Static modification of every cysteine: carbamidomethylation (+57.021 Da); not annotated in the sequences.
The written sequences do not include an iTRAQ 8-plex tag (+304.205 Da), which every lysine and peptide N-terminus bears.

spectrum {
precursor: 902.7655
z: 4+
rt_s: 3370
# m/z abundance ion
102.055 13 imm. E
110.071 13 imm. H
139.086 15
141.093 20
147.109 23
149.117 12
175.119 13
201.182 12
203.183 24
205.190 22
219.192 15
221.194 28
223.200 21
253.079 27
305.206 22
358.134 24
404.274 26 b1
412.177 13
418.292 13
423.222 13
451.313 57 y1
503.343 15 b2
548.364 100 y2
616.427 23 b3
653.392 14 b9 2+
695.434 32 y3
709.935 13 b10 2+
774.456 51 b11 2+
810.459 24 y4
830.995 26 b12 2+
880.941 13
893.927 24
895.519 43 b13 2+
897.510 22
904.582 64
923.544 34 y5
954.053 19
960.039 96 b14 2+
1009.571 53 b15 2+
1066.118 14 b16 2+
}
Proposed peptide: VVLPIVHENLELEEVLVNGNAVLDFPK
Probability correct: 99%
PTMs: only the fixed ones; Molecular formula: C152[13C]14H271N39[15N]2O47; Monoisotopic mass: 3607.0486 Da; Bonds covered: 16 of 26; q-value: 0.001; Protein match: Variable lymphocyte receptor C (C7M84_002343, A0A423TR60); Species: Penaeus vannamei; Precursor neutral mass: 3607.033 Da; Termini: one end was not made by the enzyme

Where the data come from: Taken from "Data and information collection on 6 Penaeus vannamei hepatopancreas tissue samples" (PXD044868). Sample origin: Penaeus vannamei. Experimental condition: material: hepatopancreas; treatment: white spot syndrome virus infection; time: 12 h post infection. Digestion enzyme: trypsin. Analysis was carried out on Q Exactive HF.